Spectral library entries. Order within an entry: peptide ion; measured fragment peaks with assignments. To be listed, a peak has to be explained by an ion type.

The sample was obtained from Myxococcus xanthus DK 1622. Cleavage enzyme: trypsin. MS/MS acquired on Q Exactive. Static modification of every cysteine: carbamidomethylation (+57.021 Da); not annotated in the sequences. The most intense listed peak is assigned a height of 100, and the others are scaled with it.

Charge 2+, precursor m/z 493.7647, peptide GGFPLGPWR
70.066	59	P immonium
86.097	40	L/I immonium
120.081	100	F immonium
159.092	2	W immonium
175.119	10	y1
183.149	27	internal PL-CO
211.144	10	internal PL
262.119	4	b3
268.165	3	internal PLG
363.208	24	y6(2+)
458.252	6	y3
498.246	3	y4-NH3
515.273	43	y4
628.357	20	y5
708.387	2	y6-NH3
725.409	36	y6
Match probability: 99%

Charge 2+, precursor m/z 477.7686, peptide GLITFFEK
84.082	3	K-NH3 immonium
86.097	100	L/I immonium
120.081	9	F immonium
129.102	5	y1-H2O
130.086	3	y1-NH3
143.118	65	a2
147.113	8	y1
171.113	17	b2
187.144	4	internal IT-CO
197.128	2	internal IT-H2O
215.139	5	internal IT
221.129	4	internal TF-CO
249.123	10	internal TF
258.145	7	y2-H2O
267.149	3	internal FF-CO
276.156	9	y2
277.118	5	internal FE
284.198	2	b3
295.145	3	internal FF
344.197	4	internal ITF-H2O
362.208	1	internal ITF
396.192	4	internal TFF
423.224	12	y3
525.238	2	internal TFFE
570.293	11	y4
653.325	1	y5-H2O
671.341	23	y5
766.412	1	y6-H2O
784.424	13	y6
Match probability: 99%

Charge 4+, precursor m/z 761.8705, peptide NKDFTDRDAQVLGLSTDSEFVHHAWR
226.119	40	b2-NH3
243.145	22	b2
353.680	29	y5(2+)
358.172	24	b3
361.198	21	y2
432.235	43	y3
476.750	16	y7(2+)
569.295	77	y4
584.786	35	y9(2+)
587.761	14	b10-NH3(2+)
596.273	46	b10(2+)
642.299	14	y10(2+)
645.807	44	b11(2+)
692.823	21	y11(2+)
702.350	22	b12(2+)
706.353	79	y5
730.858	17	b13(2+)
736.342	78	y12(2+)
792.882	22	y13(2+)
805.421	28	y6
821.392	100	y14(2+)
847.412	13	y22(3+)
877.933	49	y15(2+)
896.442	25	y23(3+)
934.783	50	y24(3+)
952.490	26	y7
1168.564	16	y9
1191.538	14	b10
1283.587	13	y10
1290.612	13	b11
1471.674	15	y12
Match probability: 99%

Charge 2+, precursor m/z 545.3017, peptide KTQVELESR
84.045	9	E-H2O immonium
84.082	100	K-NH3 immonium
86.097	26	L/I immonium
101.071	21	Q immonium
101.108	16	a1
102.055	9	E immonium
112.087	4	R-NH3 immonium
158.092	8	y1-NH3
175.119	32	y1
212.139	10	b2-H2O
262.151	32	y2
504.279	10	y4
536.290	8	parent-H2O(2+)
633.321	20	y5
732.391	28	y6
842.433	4	y7-H2O
843.419	9	y7-NH3
860.448	29	y7
961.495	37	y8
Match probability: 99%

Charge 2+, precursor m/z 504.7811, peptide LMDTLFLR
86.097	100	L/I immonium
104.053	12	M immonium
112.087	2	R-NH3 immonium
120.081	6	F immonium
158.092	2	y1-NH3
175.119	19	y1
197.129	4	internal TL-H2O
215.139	3	internal TL
217.082	3	internal DT
217.137	82	a2
233.164	2	internal LF-CO
245.132	11	b2
247.074	4	internal MD
261.158	3	internal LF
271.176	5	y2-NH3
288.203	4	y2
312.155	4	internal DTL-H2O
330.165	4	internal DTL
348.123	2	internal MDT
360.159	5	b3
418.244	4	y3-NH3
435.271	12	y3
461.206	2	b4
477.234	2	internal DTLF
548.356	9	y4
649.403	34	y5
746.418	7	y6-H2O
764.429	87	y6
877.459	3	y7-H2O
895.470	26	y7
Match probability: 99%

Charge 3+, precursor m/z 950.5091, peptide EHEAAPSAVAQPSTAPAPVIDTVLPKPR
200.103	12	internal AQ
249.098	9	b2-H2O
267.109	18	b2
268.131	15	internal PST-H2O
272.171	12	y2
286.139	8	internal PST
355.198	8	internal PSAV
357.175	10	internal PSTA
396.151	13	b3
426.235	8	internal PSAVA
446.711	9	b9(2+)
467.190	9	b4
482.231	9	b10(2+)
497.324	21	y4
520.216	11	b5-H2O
538.225	41	b5
554.296	14	internal PSAVAQ
617.882	29	y11(2+)
701.923	17	y13(2+)
793.343	22	b8
810.519	14	y7
880.010	16	y17(2+)
892.419	29	b9
925.548	13	y8
963.450	20	b10
1038.627	16	y9
1073.512	12	b11-H2O
1091.515	45	b11
1234.751	44	y11
1402.842	100	y13
1473.877	9	y14
1759.008	33	y17
Match probability: 99%